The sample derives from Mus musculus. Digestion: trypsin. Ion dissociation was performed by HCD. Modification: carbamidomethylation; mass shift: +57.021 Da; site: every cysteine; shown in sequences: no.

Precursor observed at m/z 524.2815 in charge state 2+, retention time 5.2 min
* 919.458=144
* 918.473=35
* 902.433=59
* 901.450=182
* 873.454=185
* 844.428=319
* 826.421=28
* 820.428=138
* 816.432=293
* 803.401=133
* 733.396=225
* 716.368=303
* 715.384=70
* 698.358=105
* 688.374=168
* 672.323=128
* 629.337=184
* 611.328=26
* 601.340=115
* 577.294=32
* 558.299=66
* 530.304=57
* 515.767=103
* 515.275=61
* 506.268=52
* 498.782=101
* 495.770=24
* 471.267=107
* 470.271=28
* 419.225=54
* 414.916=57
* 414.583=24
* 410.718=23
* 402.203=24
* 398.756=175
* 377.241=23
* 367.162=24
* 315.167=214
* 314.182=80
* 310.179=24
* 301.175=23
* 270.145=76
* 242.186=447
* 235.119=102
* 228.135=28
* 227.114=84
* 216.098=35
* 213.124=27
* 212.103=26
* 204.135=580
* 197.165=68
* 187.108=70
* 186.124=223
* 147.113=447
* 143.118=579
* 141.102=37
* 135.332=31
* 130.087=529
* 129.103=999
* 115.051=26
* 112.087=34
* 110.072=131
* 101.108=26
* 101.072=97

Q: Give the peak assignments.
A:
ion	m/z
immonium Q	101.072
immonium K	101.108
immonium R-NH3	112.087
b2	115.051
y1-H2O	129.103
y1-NH3	130.087
y1	147.113
y2-H2O	186.124
y2-NH3	187.108
y2	204.135
internal SQ	216.098
b3	228.135
y3-H2O	314.182
b4	315.167
y4-NH3	402.203
y8 2+	410.718
y4	419.225
b5	471.267
y10 2+	495.770
precursor-H2O 2+	515.275
precursor-NH3 2+	515.767
a6	530.304
b6	558.299
y6	577.294
a7	601.340
b7-H2O	611.328
b7	629.337
a8	688.374
b8-H2O	698.358
y7-H2O	715.384
b8	716.368
y7	733.396
y8-NH3	803.401
a9	816.432
y8	820.428
b9-H2O	826.421
b9	844.428
a10	873.454
b10	901.450

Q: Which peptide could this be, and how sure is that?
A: GGISRSASQGK
Conf.: high

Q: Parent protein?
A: Zinc finger protein 22 (Znf22, Q9ERU3), residues 8 to 18; the same sequence is also encoded elsewhere (other genes: 1).

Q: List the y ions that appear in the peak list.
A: y1, y2, y4, y6, y7, y8 and y10.

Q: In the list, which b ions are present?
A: b2, b3, b4, b5, b6, b7, b8, b9 and b10.